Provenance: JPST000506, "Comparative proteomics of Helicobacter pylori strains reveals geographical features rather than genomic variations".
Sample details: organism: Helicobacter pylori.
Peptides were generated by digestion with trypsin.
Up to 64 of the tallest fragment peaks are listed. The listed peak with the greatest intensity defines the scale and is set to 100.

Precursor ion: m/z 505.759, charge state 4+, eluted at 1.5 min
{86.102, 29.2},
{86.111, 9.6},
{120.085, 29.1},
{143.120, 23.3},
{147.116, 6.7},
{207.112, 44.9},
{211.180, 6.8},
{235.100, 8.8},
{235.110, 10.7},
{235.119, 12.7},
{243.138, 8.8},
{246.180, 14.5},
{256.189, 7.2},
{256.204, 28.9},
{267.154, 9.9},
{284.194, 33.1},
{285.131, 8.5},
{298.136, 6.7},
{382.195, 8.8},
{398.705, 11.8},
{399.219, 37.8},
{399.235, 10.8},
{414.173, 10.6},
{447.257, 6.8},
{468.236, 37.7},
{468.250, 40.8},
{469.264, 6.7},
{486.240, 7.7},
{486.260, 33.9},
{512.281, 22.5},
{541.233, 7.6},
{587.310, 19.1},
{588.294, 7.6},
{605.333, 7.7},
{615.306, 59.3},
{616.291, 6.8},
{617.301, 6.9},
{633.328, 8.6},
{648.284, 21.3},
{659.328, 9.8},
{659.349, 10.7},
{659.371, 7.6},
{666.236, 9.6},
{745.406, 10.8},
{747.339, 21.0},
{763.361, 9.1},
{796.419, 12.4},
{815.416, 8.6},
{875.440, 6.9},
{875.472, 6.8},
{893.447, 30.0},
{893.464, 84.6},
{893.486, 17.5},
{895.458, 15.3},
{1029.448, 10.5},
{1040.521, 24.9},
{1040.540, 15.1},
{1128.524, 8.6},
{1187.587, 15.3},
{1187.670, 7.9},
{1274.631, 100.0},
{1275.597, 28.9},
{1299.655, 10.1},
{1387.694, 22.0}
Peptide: (cam)-ILDSFISFFPHFHEVK
Probability correct: 70%
Other candidates: none close
Neutral mass: 2019.007 Da
Fragment annotation:
246.180: y2
512.281: y4
659.349: y5
796.419: y6
398.705: y6²⁺
893.464: y7
1040.540: y8
1187.587: y9
1274.631: y10
1387.694: y11
284.194: b2
399.219: b3
486.260: b4
633.328: b5
875.440: y7-H2O
468.250: b4-H2O
615.306: b5-H2O
815.416: b7-H2O
143.120: a1
256.204: a2
235.119: int PH
414.173: int FHE
648.284: int PHFHE